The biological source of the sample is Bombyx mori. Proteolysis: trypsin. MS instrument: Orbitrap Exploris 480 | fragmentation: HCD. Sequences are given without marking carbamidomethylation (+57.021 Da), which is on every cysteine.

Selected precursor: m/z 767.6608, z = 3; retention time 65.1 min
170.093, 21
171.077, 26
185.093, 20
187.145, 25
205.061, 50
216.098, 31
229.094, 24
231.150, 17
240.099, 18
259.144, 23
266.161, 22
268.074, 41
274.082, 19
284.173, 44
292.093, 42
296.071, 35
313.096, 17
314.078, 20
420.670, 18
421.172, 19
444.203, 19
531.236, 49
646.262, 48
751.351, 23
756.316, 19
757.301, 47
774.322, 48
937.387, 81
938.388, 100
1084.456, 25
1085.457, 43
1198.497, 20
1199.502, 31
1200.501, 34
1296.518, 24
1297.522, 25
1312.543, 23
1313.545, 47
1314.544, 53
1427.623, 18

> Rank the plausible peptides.
- [Acetyl]-QCSQQTTLNNFYQDSCHK (prob. 90%)

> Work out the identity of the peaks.
b1 171.077, SQ internal 216.098, NN internal 229.094, y2-18 266.161, y2 284.173, b2-18 313.096, b2-17 314.078, y3 444.203, y4 531.236, y5 646.262, y6-18 756.316, b6-18 757.301, y6 774.322, y7 937.387, y8 1084.456, y9 1198.497, b10-17 1200.501, y10 1312.543

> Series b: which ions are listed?
b1.

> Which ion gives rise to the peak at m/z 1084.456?
The ion observed at m/z 1084.456 is y8. It represents the last 8 residues (FYQDSCHK), charge 1+.